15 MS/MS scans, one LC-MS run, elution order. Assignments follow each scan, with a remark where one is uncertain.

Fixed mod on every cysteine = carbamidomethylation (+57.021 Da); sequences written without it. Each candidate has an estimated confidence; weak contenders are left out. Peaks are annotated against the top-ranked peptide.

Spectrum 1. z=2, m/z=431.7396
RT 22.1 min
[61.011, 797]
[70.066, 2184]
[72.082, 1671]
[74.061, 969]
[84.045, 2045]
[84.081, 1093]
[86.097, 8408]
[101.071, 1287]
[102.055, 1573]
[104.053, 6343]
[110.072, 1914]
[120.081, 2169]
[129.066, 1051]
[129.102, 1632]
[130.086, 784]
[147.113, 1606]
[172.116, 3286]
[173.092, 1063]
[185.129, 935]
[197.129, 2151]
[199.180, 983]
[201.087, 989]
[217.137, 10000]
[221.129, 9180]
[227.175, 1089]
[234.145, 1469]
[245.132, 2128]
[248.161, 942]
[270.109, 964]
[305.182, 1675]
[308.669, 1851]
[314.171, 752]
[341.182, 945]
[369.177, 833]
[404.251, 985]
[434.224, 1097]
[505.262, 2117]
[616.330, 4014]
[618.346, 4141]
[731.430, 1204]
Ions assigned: 147.113 = y1; 234.145 = y2; 305.182 = y3; 434.224 = y4; 505.262 = y5; 618.346 = y6; 731.430 = y7; 245.132 = b2; 129.102 = y1-H2O; 130.086 = y1-NH3; 217.137 = a2; 173.092 = internal AE-CO; 185.129 = internal LA; 199.180 = internal LL-CO; 201.087 = internal AE; 227.175 = internal LL; 314.171 = internal LAE; 84.045 = imm. E-H2O; 84.081 = imm. K-NH3; 86.097 = imm. L/I; 102.055 = imm. E; 104.053 = imm. M
Best candidate: MLLAEASK
Match confidence: high
Lower-ranked matches: -
Modifications: none
Precursor mass error: +1.9 ppm
Intensity explained: 59%
Residues whose order the peaks leave open: none

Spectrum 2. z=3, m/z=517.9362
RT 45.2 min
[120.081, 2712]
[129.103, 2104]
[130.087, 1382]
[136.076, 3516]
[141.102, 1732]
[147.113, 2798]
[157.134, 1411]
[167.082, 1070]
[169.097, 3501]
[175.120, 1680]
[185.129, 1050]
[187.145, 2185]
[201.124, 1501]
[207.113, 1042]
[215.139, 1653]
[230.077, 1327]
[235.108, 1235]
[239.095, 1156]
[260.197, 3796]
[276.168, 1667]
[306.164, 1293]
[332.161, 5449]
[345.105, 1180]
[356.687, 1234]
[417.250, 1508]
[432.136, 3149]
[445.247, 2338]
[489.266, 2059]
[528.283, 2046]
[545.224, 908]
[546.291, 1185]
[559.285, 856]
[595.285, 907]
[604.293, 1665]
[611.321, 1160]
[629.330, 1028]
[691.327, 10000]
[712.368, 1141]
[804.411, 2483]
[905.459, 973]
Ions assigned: 147.113 = y1; 260.197 = y2; 489.266 = y4; 604.293 = y5; 691.327 = y6; 804.411 = y7; 905.459 = y8; 169.097 = b2; 332.161 = b3; 445.247 = b4; 546.291 = b5; 129.103 = y1-H2O; 130.087 = y1-NH3; 528.283 = b5-H2O; 629.330 = b6-H2O; 141.102 = a2; 417.250 = a4; 187.145 = internal LT-CO; 201.124 = internal LS; 207.113 = internal AY-CO; 215.139 = internal LT; 230.077 = internal DN; 235.108 = internal AY; 345.105 = internal DND; 432.136 = internal SDND; 136.076 = imm. Y
Best candidate: PAYLTTTLSDNDLK
Match confidence: high
Lower-ranked matches: -
Modifications: none
Precursor mass error: +2.6 ppm
Intensity explained: 77%
Residues whose order the peaks leave open: P1-A2, N11-D12

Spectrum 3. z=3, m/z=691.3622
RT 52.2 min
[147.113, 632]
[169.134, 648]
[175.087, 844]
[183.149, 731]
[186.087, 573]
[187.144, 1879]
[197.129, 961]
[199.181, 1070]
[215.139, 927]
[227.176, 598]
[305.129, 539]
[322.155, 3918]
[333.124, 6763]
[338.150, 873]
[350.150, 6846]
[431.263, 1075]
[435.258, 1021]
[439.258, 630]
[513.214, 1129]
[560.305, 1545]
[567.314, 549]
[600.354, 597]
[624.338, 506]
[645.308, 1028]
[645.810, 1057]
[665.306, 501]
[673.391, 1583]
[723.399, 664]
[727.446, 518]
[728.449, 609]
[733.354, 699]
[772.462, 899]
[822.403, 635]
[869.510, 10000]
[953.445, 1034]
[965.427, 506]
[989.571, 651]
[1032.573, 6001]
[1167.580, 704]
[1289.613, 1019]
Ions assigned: 147.113 = y1; 665.306 = y6; 965.427 = y8; 1289.613 = y11; 645.308 = y11++; 227.176 = b2; 199.181 = a2; 645.810 = y11++ isotope
Best candidate: LLGQAEGLPQVHYFGPCGK isolated at M+1
Match confidence: low
Lower-ranked matches: -

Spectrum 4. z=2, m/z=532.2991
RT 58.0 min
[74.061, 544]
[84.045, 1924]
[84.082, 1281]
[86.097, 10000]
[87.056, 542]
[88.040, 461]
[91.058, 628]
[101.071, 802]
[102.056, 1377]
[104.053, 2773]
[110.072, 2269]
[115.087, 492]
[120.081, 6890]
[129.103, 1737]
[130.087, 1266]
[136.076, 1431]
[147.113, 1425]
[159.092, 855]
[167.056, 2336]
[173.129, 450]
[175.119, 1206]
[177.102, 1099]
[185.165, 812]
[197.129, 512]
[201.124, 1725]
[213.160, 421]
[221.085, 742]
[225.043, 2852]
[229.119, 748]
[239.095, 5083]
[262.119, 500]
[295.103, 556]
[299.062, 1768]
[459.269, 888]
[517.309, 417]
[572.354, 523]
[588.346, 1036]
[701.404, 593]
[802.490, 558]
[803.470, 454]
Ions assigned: 175.119 = y1; 517.309 = y5; 588.346 = y6; 262.119 = b2; 74.061 = imm. T; 86.097 = imm. L/I; 87.056 = imm. N; 120.081 = imm. F
Best candidate: FNTLALAGTR
Match confidence: medium
Lower-ranked matches: -

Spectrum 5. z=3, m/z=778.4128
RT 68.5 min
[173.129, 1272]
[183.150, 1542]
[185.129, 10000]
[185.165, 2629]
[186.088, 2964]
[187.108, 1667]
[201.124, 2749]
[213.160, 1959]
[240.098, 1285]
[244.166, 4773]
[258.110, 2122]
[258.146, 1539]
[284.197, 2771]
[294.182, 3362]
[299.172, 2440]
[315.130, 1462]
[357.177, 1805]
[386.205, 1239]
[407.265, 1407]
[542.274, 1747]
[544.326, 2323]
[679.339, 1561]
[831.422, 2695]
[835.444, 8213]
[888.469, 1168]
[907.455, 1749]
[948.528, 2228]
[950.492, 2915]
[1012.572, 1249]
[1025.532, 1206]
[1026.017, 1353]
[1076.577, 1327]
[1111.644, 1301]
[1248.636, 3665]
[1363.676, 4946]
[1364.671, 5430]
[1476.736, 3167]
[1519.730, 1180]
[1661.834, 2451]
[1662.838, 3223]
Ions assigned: 294.182 = y2; 407.265 = y3; 544.326 = y4; 835.444 = y7; 948.528 = y8; 1076.577 = y9; 1248.636 = y11; 1363.676 = y12; 1476.736 = y13; 1661.834 = y15; 831.422 = y15++; 1025.532 = y19++; 185.129 = b2; 284.197 = b3; 173.129 = internal SL-CO; 185.165 = internal IV-CO; 186.088 = internal GQ; 187.108 = internal VS; 201.124 = internal SL; 213.160 = internal IV; 258.146 = internal SLG; 299.172 = internal LGQ; 357.177 = internal QID; 386.205 = internal SLGQ; 1364.671 = y12 isotope; 1662.838 = y15 isotope
Best candidate: AIVSTSLGQIDGDQIGSFHLFK
Match confidence: high
Lower-ranked matches: -
Modifications: none
Precursor mass error: +4.4 ppm
Intensity explained: 76%
Residues whose order the peaks leave open: A1-I2, S4-L7, G8-Q9, G12-D13, G16-F18, F21-K22

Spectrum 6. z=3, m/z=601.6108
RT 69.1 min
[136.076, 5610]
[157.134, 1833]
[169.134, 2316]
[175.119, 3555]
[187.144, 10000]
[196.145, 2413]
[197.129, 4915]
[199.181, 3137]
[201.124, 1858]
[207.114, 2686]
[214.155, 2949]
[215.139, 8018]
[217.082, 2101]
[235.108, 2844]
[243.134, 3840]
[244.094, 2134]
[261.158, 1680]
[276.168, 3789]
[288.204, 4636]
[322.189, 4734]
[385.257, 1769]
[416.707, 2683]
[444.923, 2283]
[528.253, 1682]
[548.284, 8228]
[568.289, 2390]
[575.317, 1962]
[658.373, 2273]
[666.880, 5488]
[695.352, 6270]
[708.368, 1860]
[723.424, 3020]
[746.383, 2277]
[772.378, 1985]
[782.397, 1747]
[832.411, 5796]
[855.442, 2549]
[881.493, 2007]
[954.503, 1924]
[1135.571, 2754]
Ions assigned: 175.119 = y1; 276.168 = y2; 528.253 = y4; 772.378 = y6
Best candidate: SAFMHWAAEPFHDTR
Match confidence: low
Lower-ranked matches: -

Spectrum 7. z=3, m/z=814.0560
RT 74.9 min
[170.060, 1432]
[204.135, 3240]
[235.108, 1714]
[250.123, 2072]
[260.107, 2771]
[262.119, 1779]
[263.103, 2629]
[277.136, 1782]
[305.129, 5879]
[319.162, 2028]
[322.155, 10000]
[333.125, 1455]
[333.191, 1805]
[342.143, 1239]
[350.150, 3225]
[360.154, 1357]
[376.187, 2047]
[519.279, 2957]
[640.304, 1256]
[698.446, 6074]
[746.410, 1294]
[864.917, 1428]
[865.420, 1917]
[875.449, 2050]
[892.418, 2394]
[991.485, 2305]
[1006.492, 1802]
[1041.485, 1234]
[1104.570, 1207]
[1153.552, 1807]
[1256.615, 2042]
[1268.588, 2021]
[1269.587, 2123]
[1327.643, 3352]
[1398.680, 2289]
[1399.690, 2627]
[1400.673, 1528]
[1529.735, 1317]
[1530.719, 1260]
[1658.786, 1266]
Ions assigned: 698.446 = y6; 1256.615 = y10; 1327.643 = y11; 1398.680 = y12; 1529.735 = y13; 864.917 = y16++; 350.150 = b2; 322.155 = a2; 260.107 = internal GAM; 262.119 = internal FGG; 865.420 = y16++ isotope; 1399.690 = y12 isotope
Best candidate: WYFGGVAGAMAACCTHPLDLLK isolated at M+2
Match confidence: fairly high
Lower-ranked matches: -
Modifications: only the fixed ones
Intensity explained: 41%
Residues whose order the peaks leave open: W1-Y2, F3-V6, A7-A9, C13-H16, P17-K22

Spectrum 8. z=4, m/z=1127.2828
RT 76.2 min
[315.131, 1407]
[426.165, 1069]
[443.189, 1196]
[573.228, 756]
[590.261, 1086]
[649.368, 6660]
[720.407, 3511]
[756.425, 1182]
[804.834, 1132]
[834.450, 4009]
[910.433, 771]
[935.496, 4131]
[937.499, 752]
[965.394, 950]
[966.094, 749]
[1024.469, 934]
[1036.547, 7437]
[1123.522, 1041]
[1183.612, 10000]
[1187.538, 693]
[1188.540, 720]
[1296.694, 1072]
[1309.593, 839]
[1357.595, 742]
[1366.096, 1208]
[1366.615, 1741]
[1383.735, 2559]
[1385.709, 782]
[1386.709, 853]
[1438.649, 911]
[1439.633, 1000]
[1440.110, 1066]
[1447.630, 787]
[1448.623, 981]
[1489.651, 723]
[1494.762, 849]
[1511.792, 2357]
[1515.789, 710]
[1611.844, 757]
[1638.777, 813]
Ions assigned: 649.368 = y5; 720.407 = y6; 834.450 = y7; 935.496 = y8; 1036.547 = y9; 1183.612 = y10; 1296.694 = y11; 1383.735 = y12; 1511.792 = y13; 315.131 = b3; 443.189 = b4; 590.261 = b5; 1187.538 = b21++; 1366.096 = b24++; 1447.630 = b25++; 1494.762 = y13-NH3; 426.165 = b4-NH3; 573.228 = b5-NH3; 1357.595 = b24-NH3++
Best candidate: QDAQFSCQQACGNLVSIHSIEENNYVQSLFTTNAPTYIR isolated at M+2
Match confidence: fairly high
Lower-ranked matches: -
Modifications: only the fixed ones
Intensity explained: 73%
Residues whose order the peaks leave open: Q1-A3, S6-E21, E22-N24, P35-R39

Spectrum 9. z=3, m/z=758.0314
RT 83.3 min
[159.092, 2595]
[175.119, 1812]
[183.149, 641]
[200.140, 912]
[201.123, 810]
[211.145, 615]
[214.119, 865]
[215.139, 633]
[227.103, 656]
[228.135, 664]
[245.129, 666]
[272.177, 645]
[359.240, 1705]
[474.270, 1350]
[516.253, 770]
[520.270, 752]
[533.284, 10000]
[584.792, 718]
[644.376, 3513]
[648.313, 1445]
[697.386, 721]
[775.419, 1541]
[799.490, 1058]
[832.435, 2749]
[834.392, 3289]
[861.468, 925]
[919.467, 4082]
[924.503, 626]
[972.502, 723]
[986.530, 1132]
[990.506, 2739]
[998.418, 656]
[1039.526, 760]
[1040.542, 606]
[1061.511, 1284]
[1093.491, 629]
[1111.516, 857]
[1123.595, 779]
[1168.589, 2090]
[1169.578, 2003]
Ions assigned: 175.119 = y1; 533.284 = y4; 648.313 = y5; 834.392 = y6; 1061.511 = y8; 998.418 = b11; 1111.516 = b12; 516.253 = y4-NH3; 1093.491 = b12-H2O; 159.092 = imm. W
Best candidate: YGTFATGGADGIVNIWDPFNR isolated at M+1
Match confidence: fairly high
Lower-ranked matches: -
Modifications: none
Intensity explained: 38%
Residues whose order the peaks leave open: Y1-G11, N14-I15, P18-N20

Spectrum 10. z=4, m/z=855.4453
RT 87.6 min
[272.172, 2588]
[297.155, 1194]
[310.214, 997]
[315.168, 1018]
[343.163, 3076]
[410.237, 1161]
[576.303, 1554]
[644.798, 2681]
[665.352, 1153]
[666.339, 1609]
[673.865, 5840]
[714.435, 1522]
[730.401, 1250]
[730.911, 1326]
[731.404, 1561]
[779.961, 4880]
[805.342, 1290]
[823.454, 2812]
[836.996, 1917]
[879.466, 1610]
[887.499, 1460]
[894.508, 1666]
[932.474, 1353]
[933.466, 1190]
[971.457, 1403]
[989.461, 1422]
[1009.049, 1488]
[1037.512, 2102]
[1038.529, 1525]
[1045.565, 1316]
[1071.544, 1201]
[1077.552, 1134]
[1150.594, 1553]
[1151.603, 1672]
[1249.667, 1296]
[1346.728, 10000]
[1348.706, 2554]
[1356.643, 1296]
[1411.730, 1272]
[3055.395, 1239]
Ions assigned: 272.172 = y2; 666.339 = y5; 1037.512 = y9; 1150.594 = y10; 1249.667 = y11; 1346.728 = y12; 673.865 = y12++; 730.401 = y13++; 823.454 = y15++; 805.342 = b7; 989.461 = b9; 932.474 = y8-H2O; 933.466 = y8-NH3; 665.352 = y12-NH3++; 971.457 = b9-H2O; 297.155 = internal QSV-H2O; 310.214 = internal VLP; 315.168 = internal QSV; 1151.603 = y10 isotope
Best candidate: VIDTCSELANNAELLQSVLPVLSNGLHQEPR isolated at M+2
Match confidence: fairly high
Lower-ranked matches: -
Modifications: only the fixed ones
Intensity explained: 53%
Residues whose order the peaks leave open: V1-E7, L8-A9, N10-Q16, S17-V18, S23-L26, H27-E29, P30-R31

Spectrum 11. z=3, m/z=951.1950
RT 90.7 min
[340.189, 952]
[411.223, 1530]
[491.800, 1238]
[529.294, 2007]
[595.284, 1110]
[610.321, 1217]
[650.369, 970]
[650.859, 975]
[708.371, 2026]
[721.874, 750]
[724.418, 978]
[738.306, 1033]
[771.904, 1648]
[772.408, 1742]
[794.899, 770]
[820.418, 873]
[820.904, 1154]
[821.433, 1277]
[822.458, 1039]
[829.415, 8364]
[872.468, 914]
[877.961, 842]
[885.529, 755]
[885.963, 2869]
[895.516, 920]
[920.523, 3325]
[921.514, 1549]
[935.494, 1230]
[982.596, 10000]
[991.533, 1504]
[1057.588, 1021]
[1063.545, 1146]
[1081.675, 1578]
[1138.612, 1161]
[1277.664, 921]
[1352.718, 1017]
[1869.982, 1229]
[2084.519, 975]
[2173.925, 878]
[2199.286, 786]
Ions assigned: 982.596 = y9; 491.800 = y9++; 1081.675 = y10; 595.284 = b5; 708.371 = b6; 920.523 = b8; 1057.588 = b9; 529.294 = b9++; 650.369 = b11++; 771.904 = b13++; 829.415 = b14++; 885.963 = b15++; 1869.982 = b16; 935.494 = b16++; 820.418 = b14-H2O++; 820.904 = b14-NH3++; 340.189 = internal PLE; 411.223 = internal PLEA; 610.321 = internal PLEAAQ; 772.408 = b13++ isotope
Best candidate: N[+0.9840]TIQHILVHIENEDIVPLEAAQLLK
Match confidence: medium
Lower-ranked matches: NTIQ[+0.9840]HILVHIENEDIVPLEAAQLLK (very low)
These differ only in where the modification sits.

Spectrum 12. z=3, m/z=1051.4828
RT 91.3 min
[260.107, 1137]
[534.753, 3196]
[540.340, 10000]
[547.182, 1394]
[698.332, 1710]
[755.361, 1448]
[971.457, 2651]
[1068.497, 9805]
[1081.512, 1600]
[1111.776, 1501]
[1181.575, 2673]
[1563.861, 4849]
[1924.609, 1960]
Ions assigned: 698.332 = y5; 971.457 = y7; 1068.497 = y8; 534.753 = y8++; 1181.575 = y9; 260.107 = b3
Best candidate: GMAAEFAPIASNIYQCMDLPCLCSYLR isolated at M+1
Match confidence: low
Lower-ranked matches: -

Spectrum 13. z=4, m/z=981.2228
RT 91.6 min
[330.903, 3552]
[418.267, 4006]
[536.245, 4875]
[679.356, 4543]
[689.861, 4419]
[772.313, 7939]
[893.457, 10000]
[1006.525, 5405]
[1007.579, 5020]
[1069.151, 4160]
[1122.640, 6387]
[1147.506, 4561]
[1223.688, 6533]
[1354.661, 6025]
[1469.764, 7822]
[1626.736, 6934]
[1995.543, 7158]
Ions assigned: 772.313 = y6; 536.245 = b5; 893.457 = b8; 1006.525 = b9
Best candidate: TEPHAPIFIVGQSTEDDEQSIANVIDELVHEDDEK isolated at M+2
Match confidence: low
Lower-ranked matches: TEPHAPIFIVGQSTEDDEQSIAN[+0.9840]VIDELVHEDDEK isolated at M+1 (very low)
Either deamidation, or the instrument picked a heavier isotope.

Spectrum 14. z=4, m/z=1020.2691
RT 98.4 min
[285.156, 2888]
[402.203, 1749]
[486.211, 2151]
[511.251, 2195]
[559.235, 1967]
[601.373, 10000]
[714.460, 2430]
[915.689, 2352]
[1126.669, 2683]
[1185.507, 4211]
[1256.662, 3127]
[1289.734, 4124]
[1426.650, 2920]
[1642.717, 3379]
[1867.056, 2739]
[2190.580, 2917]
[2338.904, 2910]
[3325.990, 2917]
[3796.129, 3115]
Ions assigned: 601.373 = y5; 714.460 = y6; 1126.669 = y10; 1289.734 = y11; 511.251 = b4
Best candidate: SFIYGN[+0.9840]DSAEPSSEHVVQVAQLAQEVYNANILPMLIK isolated at M+2
Match confidence: very low
Lower-ranked matches: SFIYGNDSAEPSSEHVVQVAQLAQEVYNANILPMLIK isolated at M+3 (very low); SFIYGNDSAEPSSEHVVQVAQLAQ[+0.9840]EVYNANILPMLIK isolated at M+2 (very low); SFIYGNDSAEPSSEHVVQVAQ[+0.9840]LAQEVYNANILPMLIK isolated at M+2 (very low)
Either deamidation, or the instrument picked a heavier isotope.

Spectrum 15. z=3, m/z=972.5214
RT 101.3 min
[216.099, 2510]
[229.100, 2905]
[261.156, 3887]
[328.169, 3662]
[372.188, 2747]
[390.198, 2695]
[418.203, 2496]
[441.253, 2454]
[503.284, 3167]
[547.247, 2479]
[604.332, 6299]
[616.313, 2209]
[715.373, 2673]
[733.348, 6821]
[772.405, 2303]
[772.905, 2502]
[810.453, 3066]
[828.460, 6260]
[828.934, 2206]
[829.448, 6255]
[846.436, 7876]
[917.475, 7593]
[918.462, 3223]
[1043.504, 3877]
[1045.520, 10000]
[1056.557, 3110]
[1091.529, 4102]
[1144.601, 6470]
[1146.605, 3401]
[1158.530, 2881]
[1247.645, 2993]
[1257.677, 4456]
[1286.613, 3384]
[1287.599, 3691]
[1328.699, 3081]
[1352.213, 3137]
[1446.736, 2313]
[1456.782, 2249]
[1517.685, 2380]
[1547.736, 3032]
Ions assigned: 418.203 = y3; 547.247 = y4; 733.348 = y6; 846.436 = y7; 917.475 = y8; 1045.520 = y9; 1144.601 = y10; 1257.677 = y11; 1328.699 = y12; 1456.782 = y13; 1352.213 = y24++; 1158.530 = b10-NH3
Best candidate: NPPIDEVIHCGLLQALVQALSVENER isolated at M+1
Match confidence: fairly high
Lower-ranked matches: -
Modifications: only the fixed ones
Intensity explained: 39%
Residues whose order the peaks leave open: N1-P2, P3-L13, S21-V22, N24-R26

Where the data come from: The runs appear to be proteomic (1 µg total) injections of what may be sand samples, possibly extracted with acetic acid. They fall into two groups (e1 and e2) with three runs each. Protein cleavage by trypsin. Tandem mass spectra were obtained by HCD.